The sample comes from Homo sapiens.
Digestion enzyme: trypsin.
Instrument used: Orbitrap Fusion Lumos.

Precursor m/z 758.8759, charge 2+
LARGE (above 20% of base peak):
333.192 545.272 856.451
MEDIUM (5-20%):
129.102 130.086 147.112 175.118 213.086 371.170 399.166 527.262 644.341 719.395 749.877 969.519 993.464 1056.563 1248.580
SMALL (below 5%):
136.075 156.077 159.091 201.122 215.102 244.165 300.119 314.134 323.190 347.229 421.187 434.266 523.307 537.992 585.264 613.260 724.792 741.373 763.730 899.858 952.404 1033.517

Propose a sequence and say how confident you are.
1. ETTESLHGDISSLK - confident, 99%

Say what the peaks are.
- y1-H2O, 129.102
- y1-NH3, 130.086
- y1, 147.112
- b2-H2O, 213.086
- b3-H2O, 314.134
- y3, 347.229
- y4, 434.266
- y7, 719.395
- precursor-H2O²⁺, 749.877
- y8, 856.451
- b9-H2O, 952.404
- y9, 969.519
- y10, 1056.563

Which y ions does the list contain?
y1, y3, y4, y7, y8, y9 and y10.

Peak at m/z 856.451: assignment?
At m/z 856.451: y8, corresponding to the last 8 residues (HGDISSLK), charge 1+.

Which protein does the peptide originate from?
Nuclear pore complex protein Nup214 (NUP214, P35658), residues 756 to 769.

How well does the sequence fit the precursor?
Theoretical m/z = 758.8781, thus error = -2.9 ppm.